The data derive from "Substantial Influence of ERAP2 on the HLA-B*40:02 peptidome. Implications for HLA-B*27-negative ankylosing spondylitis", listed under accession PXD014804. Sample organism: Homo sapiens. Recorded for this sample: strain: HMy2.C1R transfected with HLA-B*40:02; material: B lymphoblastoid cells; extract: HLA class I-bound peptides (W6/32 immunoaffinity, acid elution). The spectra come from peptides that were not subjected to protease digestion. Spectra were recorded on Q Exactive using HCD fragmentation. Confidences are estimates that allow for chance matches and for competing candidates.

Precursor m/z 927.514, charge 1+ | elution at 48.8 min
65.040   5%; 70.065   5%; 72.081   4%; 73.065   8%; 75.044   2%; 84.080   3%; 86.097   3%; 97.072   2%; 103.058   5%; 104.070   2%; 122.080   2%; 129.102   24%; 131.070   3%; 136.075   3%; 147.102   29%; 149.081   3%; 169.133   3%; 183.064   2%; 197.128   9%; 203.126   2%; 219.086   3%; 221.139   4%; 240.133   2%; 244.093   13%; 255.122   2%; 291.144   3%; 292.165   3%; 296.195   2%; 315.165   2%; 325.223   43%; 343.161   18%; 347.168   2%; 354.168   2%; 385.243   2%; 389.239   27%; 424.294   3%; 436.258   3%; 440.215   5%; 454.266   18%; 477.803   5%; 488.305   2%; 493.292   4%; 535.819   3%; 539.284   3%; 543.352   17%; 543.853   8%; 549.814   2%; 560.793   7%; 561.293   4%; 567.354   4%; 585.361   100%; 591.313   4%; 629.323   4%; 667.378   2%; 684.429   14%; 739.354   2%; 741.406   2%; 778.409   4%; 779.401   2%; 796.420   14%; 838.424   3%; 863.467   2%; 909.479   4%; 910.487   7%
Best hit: NEVPVKEL [0.99]
Elemental formula: C41H70N10O14
Calculated mass: 926.5073 Da
Cleavages seen: 6 of 7
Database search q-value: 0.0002
Protein match: Leucine-rich repeat-containing protein 59 (LRRC59, Q96AG4)
Order not shown by the fragments: N1-E2
Marked peaks:
65.040   5% unknown; 70.065   5% imm. P; 72.081   4% imm. V; 73.065   8% unknown; 75.044   2% unknown; 84.080   3% imm. K-17; 86.097   3% imm. L/I; 97.072   2% unknown; 103.058   5% unknown; 104.070   2% unknown; 122.080   2% unknown; 129.102   24% unknown; 131.070   3% unknown; 136.075   3% unknown; 147.102   29% unknown; 149.081   3% unknown; 169.133   3% internal VP-28; 183.064   2% unknown; 197.128   9% internal VP; 203.126   2% unknown; 219.086   3% unknown; 221.139   4% unknown; 240.133   2% unknown; 244.093   13% b2; 255.122   2% unknown; 291.144   3% unknown; 292.165   3% unknown; 296.195   2% internal VPV; 315.165   2% a3; 325.223   43% internal PVK; 343.161   18% b3; 347.168   2% unknown; 354.168   2% unknown; 385.243   2% unknown; 389.239   27% y3; 424.294   3% internal VPVK; 436.258   3% unknown; 440.215   5% b4; 454.266   18% internal PVKE; 477.803   5% unknown; 488.305   2% y4; 493.292   4% unknown; 535.819   3% unknown; 539.284   3% b5; 543.352   17% unknown; 543.853   8% unknown; 549.814   2% unknown; 560.793   7% unknown; 561.293   4% unknown; 567.354   4% y5-18; 585.361   100% y5; 591.313   4% unknown; 629.323   4% unknown; 667.378   2% b6; 684.429   14% y6; 739.354   2% unknown; 741.406   2% unknown; 778.409   4% b7-18; 779.401   2% b7-17; 796.420   14% b7; 838.424   3% unknown; 863.467   2% unknown; 909.479   4% unknown; 910.487   7% p-17